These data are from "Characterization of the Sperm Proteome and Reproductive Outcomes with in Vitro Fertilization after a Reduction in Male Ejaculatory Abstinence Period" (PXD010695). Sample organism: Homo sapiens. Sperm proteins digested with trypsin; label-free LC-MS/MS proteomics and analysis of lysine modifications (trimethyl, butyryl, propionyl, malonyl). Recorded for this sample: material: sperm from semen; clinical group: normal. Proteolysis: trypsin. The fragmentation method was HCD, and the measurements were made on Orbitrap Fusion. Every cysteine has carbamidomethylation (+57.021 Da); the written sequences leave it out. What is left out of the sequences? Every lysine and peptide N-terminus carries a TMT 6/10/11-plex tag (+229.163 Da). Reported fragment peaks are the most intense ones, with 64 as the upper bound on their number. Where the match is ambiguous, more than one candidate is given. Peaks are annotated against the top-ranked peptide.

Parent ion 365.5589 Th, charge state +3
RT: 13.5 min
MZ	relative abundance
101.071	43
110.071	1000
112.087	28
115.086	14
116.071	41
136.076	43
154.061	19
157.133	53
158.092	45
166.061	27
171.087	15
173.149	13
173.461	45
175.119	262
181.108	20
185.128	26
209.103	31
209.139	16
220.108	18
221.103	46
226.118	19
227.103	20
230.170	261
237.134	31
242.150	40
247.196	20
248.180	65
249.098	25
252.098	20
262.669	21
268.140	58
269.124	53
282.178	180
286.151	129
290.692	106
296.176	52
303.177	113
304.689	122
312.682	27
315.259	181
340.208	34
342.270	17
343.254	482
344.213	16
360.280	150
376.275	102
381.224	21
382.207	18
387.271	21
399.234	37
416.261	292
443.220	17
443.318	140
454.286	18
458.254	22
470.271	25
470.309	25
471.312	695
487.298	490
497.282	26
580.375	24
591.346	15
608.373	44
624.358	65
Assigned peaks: y(1) (175.119) | y(2) (303.177) | y(3) (416.261) | y(4) (487.298) | y(5) (624.358) | y(5)++ (312.682) | b(1) (343.254) | b(2) (471.312) | b(3) (608.373) | b(3)++ (304.689) | b(4)++ (340.208) | y(1)-NH3 (158.092) | y(2)-NH3 (286.151) | y(3)-NH3 (399.234) | y(4)-NH3 (470.271) | b(2)-NH3 (454.286) | b(3)-NH3 (591.346) | b(3)-NH3++ (296.176) | a(1) (315.259) | a(2) (443.318) | a(3) (580.375) | internal AL-CO (157.133) | internal HA-CO (181.108) | internal AL (185.128) | internal HA (209.103) | internal LQ (242.150) | immonium Q (101.071) | immonium H (110.071) | immonium R-NH3 (112.087) | tag ion (230.170)
First choice: LQHALQR (near certain, 99%)
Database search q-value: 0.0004
Protein: Tetratricopeptide repeat protein 16 (TTC16, Q8NEE8)
Protein positions: 267-273
Measured neutral mass: 1093.655 Da